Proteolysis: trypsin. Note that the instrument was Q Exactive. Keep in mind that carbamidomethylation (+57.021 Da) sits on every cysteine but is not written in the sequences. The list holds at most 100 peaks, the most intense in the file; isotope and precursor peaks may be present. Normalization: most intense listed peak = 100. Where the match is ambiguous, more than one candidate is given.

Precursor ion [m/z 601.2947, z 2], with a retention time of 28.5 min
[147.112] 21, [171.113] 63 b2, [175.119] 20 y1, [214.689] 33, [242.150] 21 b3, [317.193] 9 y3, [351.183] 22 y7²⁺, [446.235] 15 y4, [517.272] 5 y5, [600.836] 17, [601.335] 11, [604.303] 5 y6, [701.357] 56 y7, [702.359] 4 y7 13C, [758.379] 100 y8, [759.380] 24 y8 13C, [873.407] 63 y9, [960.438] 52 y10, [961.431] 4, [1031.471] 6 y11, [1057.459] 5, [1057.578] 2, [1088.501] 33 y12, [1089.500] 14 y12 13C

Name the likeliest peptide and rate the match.
  IGASDGPSAEAAR (0.99)